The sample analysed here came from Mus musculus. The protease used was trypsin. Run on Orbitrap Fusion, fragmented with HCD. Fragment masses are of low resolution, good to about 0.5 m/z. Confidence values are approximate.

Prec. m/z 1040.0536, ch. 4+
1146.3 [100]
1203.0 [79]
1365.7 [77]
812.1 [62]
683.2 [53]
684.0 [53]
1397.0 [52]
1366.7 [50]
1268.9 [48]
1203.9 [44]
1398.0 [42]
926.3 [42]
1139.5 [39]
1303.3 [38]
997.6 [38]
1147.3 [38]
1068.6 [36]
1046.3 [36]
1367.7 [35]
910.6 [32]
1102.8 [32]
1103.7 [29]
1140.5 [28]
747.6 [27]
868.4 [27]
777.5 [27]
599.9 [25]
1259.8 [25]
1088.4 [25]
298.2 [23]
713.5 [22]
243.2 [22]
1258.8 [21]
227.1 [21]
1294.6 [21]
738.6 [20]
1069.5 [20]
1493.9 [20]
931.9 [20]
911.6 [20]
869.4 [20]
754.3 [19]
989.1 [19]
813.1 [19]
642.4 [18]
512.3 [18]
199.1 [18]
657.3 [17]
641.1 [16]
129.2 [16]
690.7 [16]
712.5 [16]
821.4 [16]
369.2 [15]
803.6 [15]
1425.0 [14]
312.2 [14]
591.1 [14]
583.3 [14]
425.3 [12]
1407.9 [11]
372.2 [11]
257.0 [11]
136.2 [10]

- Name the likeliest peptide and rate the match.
  * ELEFQKGPTPAILESLISINNKLQQPEAASGVLEYAMK (prob. 99%)

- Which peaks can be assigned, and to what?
  129.2 y(1)-18, 136.2 Imm-Y, 243.2 b(2), 257.0 y(4)^2, 372.2 b(3), 512.3 y(4), 599.9 b(11)^2, 641.1 y(5), 747.6 y(14)^2 or a(6), 754.3 y(6), 777.5 b(14)^2, 821.4 b(15)^2, 910.6 y(8), 911.6 y(8) 13C, 931.9 b(25)^3 or y(17)^2, 989.1 y(18)^2, 997.6 y(9), 1046.3 y(19)^2, 1068.6 y(10), 1069.5 y(10) 13C, 1102.8 y(20)^2, 1139.5 y(11), 1140.5 y(11) 13C, 1146.3 y(21)^2, 1203.0 y(22)^2, 1268.9 b(23)^2 or y(12), 1365.7 y(13), 1366.7 y(13) 13C, 1397.0 b(25)^2, 1407.9 b(13)-17, 1425.0 b(13), 1493.9 y(14)

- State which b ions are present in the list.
  b2, b3, b11, b13, b14, b15 and b25.

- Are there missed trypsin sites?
  Uncut after K6 and K22; total 2.

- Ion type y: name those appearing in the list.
  y4, y5, y6, y8, y9, y10, y11, y13, y14, y18, y19, y20, y21 and y22.

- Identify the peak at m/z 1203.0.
  m/z 1203.0 is due to y(22)^2, that is, the last 22 residues (ISINNKLQQPEAASGVLEYAMK), charge 2+.